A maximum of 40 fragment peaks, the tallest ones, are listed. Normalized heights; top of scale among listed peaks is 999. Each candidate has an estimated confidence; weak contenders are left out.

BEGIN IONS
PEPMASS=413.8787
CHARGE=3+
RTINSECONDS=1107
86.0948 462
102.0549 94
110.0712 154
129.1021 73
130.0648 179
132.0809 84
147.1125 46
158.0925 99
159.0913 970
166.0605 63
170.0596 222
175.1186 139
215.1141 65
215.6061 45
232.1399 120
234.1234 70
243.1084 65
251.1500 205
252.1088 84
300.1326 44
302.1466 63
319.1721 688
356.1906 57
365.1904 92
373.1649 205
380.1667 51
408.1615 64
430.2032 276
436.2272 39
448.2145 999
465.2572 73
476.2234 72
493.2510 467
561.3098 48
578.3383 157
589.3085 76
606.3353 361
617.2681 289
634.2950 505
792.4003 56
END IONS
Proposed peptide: IHNAGLWESGR
Confidence: almost certain, 99%
Theoretical neutral mass: 1238.6156 Da
Error: -1.1 ppm
Backbone bonds with an ion: 9 of 10
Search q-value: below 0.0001
From protein: Uncharacterized protein (SMACR_05815, A0A8S8ZLB7)
Location: 235-245
Species: Sordaria macrospora
Order taken from the database: I1-H2
Labelled peaks: 86.0948 imm. L/I | 102.0549 imm. E | 110.0712 imm. H | 158.0925 y1-NH3 | 159.0913 imm. W | 175.1186 y1 | 215.1141 y2-NH3 | 215.6061 y4-H2O^2 | 232.1399 y2 | 243.1084 int NAG | 251.1500 b2 | 252.1088 int HN | 302.1466 y3-NH3 | 319.1721 y3 | 356.1906 int NAGL | 365.1904 b3 | 380.1667 int HNAG | 430.2032 y4-H2O | 436.2272 b4 | 448.2145 y4 | 465.2572 a5 | 476.2234 b5-NH3 | 493.2510 b5 | 578.3383 a6 | 589.3085 b6-NH3 | 606.3353 b6 | 617.2681 y5-NH3 | 634.2950 y5

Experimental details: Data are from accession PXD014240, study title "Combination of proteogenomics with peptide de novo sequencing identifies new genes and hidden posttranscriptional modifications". Material from Sordaria macrospora was analysed. The sample: strain: R19027 (wild type); genotype: wild type; genome: PRJNA391581; material: mycelium; time: 7 days; medium: BMM liquid medium; method: trypsin digestion, pH 8. Proteolytic enzyme: trypsin.